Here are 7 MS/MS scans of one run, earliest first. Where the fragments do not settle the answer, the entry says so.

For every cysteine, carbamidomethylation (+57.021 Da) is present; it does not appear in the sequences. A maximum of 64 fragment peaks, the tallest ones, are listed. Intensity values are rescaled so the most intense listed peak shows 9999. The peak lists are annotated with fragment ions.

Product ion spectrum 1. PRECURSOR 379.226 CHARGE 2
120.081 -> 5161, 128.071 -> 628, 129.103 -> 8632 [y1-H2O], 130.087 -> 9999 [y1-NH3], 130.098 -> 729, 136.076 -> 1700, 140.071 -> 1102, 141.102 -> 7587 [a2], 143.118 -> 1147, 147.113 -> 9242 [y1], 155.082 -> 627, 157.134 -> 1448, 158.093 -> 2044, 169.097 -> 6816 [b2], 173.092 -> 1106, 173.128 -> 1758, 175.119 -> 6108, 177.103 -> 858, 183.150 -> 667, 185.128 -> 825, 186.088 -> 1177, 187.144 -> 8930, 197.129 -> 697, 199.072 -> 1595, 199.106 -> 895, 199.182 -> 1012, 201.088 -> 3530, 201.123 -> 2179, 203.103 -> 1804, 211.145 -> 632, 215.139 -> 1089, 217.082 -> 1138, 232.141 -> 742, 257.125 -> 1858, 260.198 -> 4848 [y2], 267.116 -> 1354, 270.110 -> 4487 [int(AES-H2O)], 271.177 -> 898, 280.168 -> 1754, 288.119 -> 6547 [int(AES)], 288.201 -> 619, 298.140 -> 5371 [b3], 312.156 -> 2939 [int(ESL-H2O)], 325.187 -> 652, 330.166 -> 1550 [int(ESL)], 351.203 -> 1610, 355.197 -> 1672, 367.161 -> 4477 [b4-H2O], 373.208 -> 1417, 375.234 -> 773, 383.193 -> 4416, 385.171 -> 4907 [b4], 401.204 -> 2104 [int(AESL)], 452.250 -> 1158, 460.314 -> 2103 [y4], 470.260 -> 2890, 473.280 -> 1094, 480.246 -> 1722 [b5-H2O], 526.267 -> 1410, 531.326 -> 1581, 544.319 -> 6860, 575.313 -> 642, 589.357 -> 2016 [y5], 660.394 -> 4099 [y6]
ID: PAESLIK (0.99)

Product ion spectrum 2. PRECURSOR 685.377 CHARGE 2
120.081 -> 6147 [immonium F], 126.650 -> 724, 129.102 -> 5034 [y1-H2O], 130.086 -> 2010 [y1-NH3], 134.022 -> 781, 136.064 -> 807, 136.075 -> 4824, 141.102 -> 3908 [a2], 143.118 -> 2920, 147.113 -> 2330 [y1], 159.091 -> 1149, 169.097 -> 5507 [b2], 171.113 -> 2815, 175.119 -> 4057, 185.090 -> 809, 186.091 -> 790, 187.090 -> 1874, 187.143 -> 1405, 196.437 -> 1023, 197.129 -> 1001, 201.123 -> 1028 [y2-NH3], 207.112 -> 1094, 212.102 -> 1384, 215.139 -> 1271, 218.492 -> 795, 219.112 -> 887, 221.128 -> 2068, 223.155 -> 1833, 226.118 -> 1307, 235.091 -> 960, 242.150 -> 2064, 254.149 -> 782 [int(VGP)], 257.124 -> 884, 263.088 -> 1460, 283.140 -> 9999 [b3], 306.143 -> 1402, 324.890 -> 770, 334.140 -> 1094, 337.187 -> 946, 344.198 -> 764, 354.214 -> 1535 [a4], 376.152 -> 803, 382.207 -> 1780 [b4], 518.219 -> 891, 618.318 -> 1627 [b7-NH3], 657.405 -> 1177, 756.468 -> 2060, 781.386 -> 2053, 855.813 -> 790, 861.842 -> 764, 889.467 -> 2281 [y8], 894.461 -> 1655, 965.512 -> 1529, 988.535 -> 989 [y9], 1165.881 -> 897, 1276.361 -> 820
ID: [Delta:H(2)C(2)]-AANVVGPQIEFAK (0.40)

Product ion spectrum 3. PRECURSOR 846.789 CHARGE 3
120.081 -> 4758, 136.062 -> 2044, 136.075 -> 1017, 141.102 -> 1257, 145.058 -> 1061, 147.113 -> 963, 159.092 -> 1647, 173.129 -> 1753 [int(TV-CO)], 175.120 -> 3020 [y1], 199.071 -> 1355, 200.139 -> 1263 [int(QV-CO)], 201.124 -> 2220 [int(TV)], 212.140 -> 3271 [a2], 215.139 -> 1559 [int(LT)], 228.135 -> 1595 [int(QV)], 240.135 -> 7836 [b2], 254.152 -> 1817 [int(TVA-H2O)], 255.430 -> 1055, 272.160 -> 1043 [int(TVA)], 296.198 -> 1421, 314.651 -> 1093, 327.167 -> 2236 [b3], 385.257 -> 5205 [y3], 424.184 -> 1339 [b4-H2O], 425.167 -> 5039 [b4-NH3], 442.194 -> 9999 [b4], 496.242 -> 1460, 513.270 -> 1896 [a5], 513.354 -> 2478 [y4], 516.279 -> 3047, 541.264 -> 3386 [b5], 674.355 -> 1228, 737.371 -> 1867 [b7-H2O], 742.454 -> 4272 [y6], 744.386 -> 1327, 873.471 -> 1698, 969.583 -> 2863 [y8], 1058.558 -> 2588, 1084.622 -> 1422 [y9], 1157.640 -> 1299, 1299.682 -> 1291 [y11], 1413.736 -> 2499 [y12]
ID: [Delta:H(2)C(2)]-VNSDVLTVATVNSQDQVTQKPLR (0.90)

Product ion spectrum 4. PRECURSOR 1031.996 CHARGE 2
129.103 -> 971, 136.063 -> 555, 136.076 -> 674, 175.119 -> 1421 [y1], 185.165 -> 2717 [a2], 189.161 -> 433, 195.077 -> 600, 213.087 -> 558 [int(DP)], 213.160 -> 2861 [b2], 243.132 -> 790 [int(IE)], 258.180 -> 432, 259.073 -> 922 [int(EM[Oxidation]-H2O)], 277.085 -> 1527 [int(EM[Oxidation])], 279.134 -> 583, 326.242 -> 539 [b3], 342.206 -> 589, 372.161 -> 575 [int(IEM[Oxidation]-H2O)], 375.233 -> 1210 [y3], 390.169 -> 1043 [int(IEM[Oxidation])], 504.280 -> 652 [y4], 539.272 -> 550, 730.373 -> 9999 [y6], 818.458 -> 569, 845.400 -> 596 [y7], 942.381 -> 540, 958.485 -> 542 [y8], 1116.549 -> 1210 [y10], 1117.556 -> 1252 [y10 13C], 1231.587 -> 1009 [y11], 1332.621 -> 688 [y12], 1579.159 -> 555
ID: LVIEM[Oxidation]ETN[Deamidated]GTIDPEESIR (0.90)

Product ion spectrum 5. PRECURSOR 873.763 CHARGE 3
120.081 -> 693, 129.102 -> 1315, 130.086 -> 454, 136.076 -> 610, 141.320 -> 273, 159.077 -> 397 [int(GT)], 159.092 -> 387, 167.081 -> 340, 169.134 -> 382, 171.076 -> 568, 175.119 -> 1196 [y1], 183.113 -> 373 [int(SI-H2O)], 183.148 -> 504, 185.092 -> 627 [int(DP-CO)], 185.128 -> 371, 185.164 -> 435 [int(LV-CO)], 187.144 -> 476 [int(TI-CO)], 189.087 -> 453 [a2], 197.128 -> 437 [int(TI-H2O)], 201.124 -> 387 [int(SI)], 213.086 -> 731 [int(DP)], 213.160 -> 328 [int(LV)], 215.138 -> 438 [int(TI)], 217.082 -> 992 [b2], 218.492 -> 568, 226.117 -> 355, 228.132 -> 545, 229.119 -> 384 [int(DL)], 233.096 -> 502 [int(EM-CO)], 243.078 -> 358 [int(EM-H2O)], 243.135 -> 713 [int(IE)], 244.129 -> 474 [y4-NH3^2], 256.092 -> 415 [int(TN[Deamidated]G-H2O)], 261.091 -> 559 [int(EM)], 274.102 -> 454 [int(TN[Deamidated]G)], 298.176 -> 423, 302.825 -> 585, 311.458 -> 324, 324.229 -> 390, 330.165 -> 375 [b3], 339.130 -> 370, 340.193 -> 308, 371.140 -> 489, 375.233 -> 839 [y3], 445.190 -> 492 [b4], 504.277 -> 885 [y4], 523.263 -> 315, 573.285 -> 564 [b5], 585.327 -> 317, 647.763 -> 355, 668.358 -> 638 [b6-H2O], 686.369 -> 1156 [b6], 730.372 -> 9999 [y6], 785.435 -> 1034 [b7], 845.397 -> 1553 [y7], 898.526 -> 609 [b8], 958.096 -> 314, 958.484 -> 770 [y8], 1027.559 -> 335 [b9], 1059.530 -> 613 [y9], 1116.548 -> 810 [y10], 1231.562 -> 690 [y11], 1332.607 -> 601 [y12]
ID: TDLDKLVIEMETN[Deamidated]GTIDPEESIR (0.90)

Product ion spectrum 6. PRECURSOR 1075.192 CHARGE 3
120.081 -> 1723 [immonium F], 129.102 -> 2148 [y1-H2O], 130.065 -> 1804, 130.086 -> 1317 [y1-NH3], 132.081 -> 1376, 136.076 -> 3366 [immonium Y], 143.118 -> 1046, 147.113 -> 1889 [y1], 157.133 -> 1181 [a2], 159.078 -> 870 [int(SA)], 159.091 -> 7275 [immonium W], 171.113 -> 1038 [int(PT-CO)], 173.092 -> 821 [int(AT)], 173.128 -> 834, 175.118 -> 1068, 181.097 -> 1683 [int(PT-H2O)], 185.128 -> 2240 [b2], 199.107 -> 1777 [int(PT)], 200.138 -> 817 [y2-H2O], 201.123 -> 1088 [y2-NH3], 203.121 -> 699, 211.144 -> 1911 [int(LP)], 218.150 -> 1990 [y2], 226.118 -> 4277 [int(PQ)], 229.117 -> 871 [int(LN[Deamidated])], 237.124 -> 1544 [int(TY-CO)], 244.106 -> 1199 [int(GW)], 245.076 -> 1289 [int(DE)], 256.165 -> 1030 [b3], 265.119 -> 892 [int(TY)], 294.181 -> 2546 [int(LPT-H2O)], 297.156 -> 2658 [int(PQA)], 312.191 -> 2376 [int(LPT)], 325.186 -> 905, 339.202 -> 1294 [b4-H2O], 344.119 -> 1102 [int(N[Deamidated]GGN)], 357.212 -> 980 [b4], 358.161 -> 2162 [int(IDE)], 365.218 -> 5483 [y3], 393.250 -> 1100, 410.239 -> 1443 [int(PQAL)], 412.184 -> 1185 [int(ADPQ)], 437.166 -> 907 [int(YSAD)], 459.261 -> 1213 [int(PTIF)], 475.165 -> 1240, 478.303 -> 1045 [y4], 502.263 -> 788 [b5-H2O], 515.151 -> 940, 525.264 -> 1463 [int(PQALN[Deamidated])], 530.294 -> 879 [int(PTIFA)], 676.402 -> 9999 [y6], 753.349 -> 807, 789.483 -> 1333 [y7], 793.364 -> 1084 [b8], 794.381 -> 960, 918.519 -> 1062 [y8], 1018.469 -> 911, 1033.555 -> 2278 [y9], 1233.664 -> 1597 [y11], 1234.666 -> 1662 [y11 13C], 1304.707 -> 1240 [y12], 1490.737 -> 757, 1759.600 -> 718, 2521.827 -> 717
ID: LAATYSADPQALN[Deamidated]GGNMGWASIDELPTIFAK (0.70); else LAATYSADPQALNGGN[Deamidated]MGWASIDELPTIFAK (0.15)

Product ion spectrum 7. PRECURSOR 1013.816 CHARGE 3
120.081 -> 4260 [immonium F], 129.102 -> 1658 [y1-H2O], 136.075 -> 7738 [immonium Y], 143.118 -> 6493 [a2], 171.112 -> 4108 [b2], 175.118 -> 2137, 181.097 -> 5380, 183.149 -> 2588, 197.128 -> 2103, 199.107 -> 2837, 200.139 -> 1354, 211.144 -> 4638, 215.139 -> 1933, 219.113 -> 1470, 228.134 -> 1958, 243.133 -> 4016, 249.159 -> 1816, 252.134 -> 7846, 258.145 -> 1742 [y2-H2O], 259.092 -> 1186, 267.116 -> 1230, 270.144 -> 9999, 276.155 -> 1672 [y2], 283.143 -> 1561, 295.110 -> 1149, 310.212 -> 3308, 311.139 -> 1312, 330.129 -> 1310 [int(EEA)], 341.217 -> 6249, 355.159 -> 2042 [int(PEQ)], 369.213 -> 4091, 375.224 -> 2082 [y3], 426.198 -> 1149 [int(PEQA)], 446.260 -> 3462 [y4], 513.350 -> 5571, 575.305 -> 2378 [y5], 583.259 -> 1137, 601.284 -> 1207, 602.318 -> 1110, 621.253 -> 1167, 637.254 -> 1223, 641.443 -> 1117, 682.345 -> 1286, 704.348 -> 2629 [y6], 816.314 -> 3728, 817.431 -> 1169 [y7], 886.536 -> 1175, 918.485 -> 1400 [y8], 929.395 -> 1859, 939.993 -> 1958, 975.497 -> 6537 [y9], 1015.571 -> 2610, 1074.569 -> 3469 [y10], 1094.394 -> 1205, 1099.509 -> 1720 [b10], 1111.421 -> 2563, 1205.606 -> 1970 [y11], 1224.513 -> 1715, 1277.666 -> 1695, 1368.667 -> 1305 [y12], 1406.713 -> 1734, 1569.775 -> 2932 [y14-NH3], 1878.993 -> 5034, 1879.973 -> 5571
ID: GILN[Deamidated]GDYDHLPEQAFYMVGTIEEAVEK (0.90)

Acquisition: Species listed for the study: Candida albicans and Proteus mirabilis HI4320. The study asks why coinfection of enterocytes with Candida albicans and Proteus mirabilis causes more host cell damage than either microbe alone. For proteomics, P. mirabilis was grown in plain cell culture medium (KBM) or in Candida-conditioned KBM (CCM) for 5 h. Bacterial pellets (proteome) and supernatants (secretome) were analysed to compare hemolysin HpmA abundance. The sample: strain: HI4320; medium: KBM cell culture medium; treatment: none (unconditioned medium); time: 5 h. Enzymatic digestion was performed using trypsin. Mass spectrometer: Q Exactive HF.